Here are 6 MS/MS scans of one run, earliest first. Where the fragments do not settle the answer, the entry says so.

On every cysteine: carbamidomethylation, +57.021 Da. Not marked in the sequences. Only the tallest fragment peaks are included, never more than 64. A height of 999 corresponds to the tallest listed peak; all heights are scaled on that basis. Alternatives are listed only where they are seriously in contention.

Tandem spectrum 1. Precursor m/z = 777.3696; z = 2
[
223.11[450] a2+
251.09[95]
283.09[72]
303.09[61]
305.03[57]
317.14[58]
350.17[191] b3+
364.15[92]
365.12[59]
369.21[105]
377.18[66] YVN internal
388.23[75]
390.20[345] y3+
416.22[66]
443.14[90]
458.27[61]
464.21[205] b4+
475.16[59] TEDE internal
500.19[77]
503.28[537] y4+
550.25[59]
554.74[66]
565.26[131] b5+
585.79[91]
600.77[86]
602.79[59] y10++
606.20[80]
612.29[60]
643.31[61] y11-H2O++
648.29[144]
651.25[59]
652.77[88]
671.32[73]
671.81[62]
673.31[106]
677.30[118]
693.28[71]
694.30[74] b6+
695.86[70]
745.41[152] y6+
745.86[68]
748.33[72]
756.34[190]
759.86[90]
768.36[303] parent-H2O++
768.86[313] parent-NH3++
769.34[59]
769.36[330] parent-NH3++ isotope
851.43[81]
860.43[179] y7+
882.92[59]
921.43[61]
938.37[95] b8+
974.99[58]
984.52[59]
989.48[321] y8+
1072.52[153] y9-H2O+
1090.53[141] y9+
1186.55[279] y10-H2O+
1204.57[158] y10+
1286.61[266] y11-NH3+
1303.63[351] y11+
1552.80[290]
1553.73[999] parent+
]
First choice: SYVNTEDEIIDQK - secure, 99%
Precursor error: -0.7 ppm
Intensity explained: 65%
Measured neutral mass: 1552.725 Da

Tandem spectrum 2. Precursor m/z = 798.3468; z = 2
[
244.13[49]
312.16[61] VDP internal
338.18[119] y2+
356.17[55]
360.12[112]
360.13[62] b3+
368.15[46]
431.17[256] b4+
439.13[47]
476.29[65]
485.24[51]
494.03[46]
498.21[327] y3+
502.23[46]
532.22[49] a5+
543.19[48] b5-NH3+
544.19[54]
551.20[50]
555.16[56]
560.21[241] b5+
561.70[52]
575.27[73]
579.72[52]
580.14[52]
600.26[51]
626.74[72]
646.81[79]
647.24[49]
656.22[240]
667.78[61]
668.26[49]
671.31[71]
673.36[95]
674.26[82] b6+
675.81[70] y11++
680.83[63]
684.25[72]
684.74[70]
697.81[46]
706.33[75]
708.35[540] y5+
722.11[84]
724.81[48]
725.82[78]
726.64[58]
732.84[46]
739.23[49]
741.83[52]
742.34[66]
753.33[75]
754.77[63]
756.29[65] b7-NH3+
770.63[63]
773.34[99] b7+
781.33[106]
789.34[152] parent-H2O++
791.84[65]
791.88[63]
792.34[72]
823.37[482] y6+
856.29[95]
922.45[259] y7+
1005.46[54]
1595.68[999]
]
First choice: NMNAENVDPLCYR - secure, 99%
Precursor error: -4.9 ppm
Intensity explained: 41%
Measured neutral mass: 1594.679 Da

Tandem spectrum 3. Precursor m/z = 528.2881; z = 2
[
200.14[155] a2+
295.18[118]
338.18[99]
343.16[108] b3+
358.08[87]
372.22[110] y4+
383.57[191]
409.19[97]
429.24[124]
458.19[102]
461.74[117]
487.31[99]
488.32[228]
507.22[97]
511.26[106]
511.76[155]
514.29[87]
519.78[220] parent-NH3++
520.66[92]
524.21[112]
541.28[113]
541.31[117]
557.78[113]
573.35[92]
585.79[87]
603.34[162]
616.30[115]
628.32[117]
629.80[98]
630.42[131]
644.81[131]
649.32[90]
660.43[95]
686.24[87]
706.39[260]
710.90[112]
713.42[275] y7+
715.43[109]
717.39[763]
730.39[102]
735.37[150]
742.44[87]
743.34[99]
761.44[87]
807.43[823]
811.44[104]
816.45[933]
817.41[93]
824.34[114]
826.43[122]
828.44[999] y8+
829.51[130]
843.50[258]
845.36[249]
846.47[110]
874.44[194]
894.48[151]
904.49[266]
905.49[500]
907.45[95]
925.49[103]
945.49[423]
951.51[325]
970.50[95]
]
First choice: NIDIDLGPAK - probable, 90%
Precursor error: -4.0 ppm
Intensity explained: 15%
Measured neutral mass: 1054.562 Da

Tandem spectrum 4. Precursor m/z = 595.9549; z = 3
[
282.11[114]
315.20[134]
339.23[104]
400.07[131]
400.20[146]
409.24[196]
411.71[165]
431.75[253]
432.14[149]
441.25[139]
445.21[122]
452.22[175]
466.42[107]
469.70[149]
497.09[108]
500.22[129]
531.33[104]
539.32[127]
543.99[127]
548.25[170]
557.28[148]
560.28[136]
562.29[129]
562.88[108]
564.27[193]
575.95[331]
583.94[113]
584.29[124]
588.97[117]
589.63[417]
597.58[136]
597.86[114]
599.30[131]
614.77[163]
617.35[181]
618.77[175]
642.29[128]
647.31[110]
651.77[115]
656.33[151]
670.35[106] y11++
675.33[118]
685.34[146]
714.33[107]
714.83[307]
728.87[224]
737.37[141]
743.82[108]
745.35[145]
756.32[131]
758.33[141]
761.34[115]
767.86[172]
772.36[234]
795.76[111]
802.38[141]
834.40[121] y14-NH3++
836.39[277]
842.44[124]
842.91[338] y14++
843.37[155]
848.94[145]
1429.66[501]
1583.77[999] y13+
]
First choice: TTEDFRSEFNAIDIK - uncertain, 60%; or another sequence or form - uncertain, 40%
Measured neutral mass: 1784.843 Da

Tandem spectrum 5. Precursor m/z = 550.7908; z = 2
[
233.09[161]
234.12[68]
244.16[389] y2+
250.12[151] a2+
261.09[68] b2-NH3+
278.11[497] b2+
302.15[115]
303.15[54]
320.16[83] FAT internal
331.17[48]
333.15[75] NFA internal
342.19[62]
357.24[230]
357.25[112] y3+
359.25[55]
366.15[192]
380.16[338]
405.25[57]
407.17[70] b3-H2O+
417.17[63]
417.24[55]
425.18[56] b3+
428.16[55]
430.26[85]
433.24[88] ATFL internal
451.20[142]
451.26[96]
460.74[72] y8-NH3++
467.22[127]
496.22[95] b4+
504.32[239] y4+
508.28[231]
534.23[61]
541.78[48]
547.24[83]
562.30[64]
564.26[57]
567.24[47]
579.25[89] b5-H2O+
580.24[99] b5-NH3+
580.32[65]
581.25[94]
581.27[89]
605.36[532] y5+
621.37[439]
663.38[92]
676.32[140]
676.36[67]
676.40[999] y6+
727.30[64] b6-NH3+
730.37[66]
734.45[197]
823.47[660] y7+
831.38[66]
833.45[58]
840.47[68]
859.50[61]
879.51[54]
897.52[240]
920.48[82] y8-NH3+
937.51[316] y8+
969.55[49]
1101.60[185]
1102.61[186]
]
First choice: YNFATFLPK - secure, 99%
Precursor error: -2.9 ppm
Intensity explained: 50%
Measured neutral mass: 1099.567 Da

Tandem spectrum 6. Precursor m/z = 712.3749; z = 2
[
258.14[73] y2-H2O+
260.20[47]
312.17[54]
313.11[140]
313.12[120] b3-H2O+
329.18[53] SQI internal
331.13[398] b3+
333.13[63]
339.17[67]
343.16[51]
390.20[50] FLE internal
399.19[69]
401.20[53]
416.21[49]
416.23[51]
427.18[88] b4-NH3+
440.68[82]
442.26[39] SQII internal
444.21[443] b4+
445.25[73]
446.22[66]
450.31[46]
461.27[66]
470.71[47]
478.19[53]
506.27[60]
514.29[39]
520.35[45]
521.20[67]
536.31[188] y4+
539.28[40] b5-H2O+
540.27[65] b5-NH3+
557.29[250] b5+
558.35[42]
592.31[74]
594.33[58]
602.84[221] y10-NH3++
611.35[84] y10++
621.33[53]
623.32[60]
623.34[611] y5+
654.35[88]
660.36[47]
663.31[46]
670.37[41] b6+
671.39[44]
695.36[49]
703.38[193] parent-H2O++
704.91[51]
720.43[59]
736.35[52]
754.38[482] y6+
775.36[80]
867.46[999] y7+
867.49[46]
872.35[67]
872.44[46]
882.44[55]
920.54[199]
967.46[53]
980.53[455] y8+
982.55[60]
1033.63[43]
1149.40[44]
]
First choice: DSQIILMSFLEK - secure, 99%
Precursor error: -5.3 ppm
Intensity explained: 64%
Measured neutral mass: 1422.735 Da

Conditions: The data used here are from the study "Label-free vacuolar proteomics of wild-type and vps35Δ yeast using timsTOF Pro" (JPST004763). Sampled organism(s): Saccharomyces cerevisiae. Vacuoles were isolated from wild-type and vps35 deletion Saccharomyces cerevisiae grown to stationary phase and analysed by label-free proteomics. The aim was to identify retromer cargoes that accumulate in vacuoles when the retromer subunit Vps35 is missing. Experimental condition: strain: BY4741; material: isolated vacuoles; genotype: vps35 deletion; time: stationary phase. Protease used: trypsin. Measurements were performed with timsTOF Pro as the instrument.